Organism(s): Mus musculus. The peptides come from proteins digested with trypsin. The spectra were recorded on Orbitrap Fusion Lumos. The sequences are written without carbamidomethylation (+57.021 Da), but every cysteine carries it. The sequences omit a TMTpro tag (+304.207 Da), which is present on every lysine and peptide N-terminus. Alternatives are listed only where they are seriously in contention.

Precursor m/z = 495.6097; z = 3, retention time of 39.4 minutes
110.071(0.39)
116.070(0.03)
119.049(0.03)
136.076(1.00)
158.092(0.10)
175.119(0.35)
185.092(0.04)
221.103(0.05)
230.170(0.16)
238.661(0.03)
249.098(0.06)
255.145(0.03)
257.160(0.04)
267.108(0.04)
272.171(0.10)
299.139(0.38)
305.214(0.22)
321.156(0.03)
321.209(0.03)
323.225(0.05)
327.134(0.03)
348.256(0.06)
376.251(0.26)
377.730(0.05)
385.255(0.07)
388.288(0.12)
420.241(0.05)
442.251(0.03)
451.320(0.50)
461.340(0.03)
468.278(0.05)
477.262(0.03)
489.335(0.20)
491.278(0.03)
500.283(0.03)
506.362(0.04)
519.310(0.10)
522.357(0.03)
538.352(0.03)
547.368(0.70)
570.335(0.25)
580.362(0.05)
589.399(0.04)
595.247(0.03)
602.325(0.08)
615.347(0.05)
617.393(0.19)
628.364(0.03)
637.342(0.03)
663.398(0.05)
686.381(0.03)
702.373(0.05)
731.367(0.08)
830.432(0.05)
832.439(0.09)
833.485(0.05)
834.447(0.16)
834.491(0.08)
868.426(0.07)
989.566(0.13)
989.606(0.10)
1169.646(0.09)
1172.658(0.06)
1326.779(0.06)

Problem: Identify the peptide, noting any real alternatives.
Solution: {"AIQHENVDVR": 0.99}

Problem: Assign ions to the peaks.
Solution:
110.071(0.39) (imm H)
116.070(0.03) (unknown)
119.049(0.03) (unknown)
136.076(1.00) (unknown)
158.092(0.10) (y1-NH3)
175.119(0.35) (y1)
185.092(0.04) (unknown)
221.103(0.05) (unknown)
230.170(0.16) (unknown)
238.661(0.03) (unknown)
249.098(0.06) (unknown)
255.145(0.03) (unknown)
257.160(0.04) (y2-NH3)
267.108(0.04) (unknown)
272.171(0.10) (unknown)
299.139(0.38) (unknown)
305.214(0.22) (tag ion)
321.156(0.03) (unknown)
321.209(0.03) (unknown)
323.225(0.05) (unknown)
327.134(0.03) (unknown)
348.256(0.06) (a1)
376.251(0.26) (b1)
377.730(0.05) (b4²⁺)
385.255(0.07) (unknown)
388.288(0.12) (unknown)
420.241(0.05) (unknown)
442.251(0.03) (b5²⁺)
451.320(0.50) (unknown)
461.340(0.03) (a2)
468.278(0.05) (unknown)
477.262(0.03) (unknown)
489.335(0.20) (b2)
491.278(0.03) (unknown)
500.283(0.03) (unknown)
506.362(0.04) (unknown)
519.310(0.10) (unknown)
522.357(0.03) (unknown)
538.352(0.03) (unknown)
547.368(0.70) (unknown)
570.335(0.25) (unknown)
580.362(0.05) (unknown)
589.399(0.04) (a3)
595.247(0.03) (unknown)
602.325(0.08) (y5)
615.347(0.05) (unknown)
617.393(0.19) (b3)
628.364(0.03) (unknown)
637.342(0.03) (unknown)
663.398(0.05) (unknown)
686.381(0.03) (unknown)
702.373(0.05) (unknown)
731.367(0.08) (y6)
830.432(0.05) (unknown)
832.439(0.09) (unknown)
833.485(0.05) (unknown)
834.447(0.16) (unknown)
834.491(0.08) (unknown)
868.426(0.07) (y7)
989.566(0.13) (unknown)
989.606(0.10) (unknown)
1169.646(0.09) (unknown)
1172.658(0.06) (unknown)
1326.779(0.06) (unknown)